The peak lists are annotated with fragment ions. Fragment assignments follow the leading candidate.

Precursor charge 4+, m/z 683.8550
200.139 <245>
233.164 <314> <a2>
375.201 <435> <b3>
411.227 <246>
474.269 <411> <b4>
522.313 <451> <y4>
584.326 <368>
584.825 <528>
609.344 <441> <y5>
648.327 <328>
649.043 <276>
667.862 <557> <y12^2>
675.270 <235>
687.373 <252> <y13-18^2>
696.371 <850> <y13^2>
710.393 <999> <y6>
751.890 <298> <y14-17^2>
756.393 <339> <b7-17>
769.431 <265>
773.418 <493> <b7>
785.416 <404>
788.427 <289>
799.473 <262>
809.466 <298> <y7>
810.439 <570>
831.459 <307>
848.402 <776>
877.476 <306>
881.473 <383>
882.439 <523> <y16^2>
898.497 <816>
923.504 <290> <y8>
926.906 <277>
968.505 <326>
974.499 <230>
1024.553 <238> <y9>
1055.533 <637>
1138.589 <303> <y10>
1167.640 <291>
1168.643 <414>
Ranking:
  IFNVLGEPVDEQGPVNTNVTSPIHR: 0.99
Modified residues: none
Elemental formula: C120H190N34O39
Backbone bonds with an ion: 13 of 24
Neutral mass: 2731.391 Da

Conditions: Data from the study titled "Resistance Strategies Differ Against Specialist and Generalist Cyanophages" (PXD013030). Sample conditions: organism: Synechococcus; treatment: cyanophage infection. Digestion protease: trypsin. Run on Q Exactive, fragmented with HCD.